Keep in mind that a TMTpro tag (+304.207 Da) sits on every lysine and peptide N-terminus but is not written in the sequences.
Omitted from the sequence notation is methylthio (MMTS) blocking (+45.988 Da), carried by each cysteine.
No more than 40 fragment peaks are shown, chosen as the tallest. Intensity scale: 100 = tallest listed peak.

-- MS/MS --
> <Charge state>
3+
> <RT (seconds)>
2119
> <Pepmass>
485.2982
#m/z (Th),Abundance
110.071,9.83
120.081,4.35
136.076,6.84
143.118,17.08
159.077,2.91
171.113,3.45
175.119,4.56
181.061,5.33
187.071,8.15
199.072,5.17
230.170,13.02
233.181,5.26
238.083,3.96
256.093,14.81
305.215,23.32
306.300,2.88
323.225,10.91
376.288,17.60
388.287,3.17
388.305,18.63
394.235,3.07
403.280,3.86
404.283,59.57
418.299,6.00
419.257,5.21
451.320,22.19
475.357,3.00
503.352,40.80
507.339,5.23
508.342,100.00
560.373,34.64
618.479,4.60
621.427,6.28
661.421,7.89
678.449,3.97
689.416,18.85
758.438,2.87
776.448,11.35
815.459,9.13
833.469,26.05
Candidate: VVGESGLGK [0.99]
PTMs: only the fixed ones; Calculated mass: 1452.8797 Da; Explained intensity: 75%; Observed mass: 1452.873 Da
Matched peaks: 508.342 y2 | 404.283 b1 | 503.352 b2 | 560.373 b3 | 833.469 b6 | 305.215 intact tag | 451.320 y1 | 689.416 b4 | 376.288 a1 | 143.118 internal GL-CO | 776.448 b5 | 815.459 b6-H2O | 187.071 internal GE | 661.421 y4-NH3 | 621.427 y3 | 678.449 y4 | 171.113 internal GL | 475.357 a2 | 159.077 internal GE-CO | 758.438 b5-H2O

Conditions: Organism of origin: Homo sapiens. The sample: strain: LNCaP; material: nuclear lysate. The protease used was trypsin. Setup: Orbitrap Exploris 480, HCD.